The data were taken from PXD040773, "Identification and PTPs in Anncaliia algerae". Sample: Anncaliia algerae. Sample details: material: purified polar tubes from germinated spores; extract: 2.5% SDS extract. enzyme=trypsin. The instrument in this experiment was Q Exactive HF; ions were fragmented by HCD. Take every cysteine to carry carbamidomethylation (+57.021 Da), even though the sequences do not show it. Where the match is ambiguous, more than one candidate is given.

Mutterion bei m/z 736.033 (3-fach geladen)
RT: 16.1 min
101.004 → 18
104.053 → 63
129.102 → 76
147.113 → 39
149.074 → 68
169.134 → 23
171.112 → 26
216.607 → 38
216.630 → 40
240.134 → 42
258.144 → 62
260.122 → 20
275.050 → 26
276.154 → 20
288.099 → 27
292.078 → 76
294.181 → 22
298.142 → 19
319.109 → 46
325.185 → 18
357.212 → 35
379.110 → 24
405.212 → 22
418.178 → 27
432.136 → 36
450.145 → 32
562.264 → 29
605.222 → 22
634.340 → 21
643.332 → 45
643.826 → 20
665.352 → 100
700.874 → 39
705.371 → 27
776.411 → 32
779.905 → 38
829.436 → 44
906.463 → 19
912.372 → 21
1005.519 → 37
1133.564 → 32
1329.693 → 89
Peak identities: 665.352 = y12^2, 1329.693 = y12, 292.078 = b2, 129.102 = y1-18, 104.053 = imm M, 258.144 = y2-18, 319.109 = internal-CSA, 829.436 = y16^2, 147.113 = y1, 700.874 = y13^2, 779.905 = y15^2, 1005.519 = y9, 432.136 = b4-18, 357.212 = internal-SAVV, 450.145 = b4, 1133.564 = y10, 776.411 = y7, 705.371 = y6, 171.112 = internal-AV, 379.110 = b3, 634.340 = y5, 276.154 = y2, 325.185 = internal-PVQ
Possible identities: {"MCSAVVASAPVQTQAATKEEK": "99%"}
Molecular formula: C91H156N26O33S2 | Theoretical neutral mass: 2205.0770 Da | Matched intensity: 65% | Backbone bonds with an ion: 14 of 20 | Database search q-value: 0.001 | Organism: Anncaliia algerae | Residues whose order the peaks leave open: M1-C2, A7-S8, P10-V11, T13-Q14, T17-E19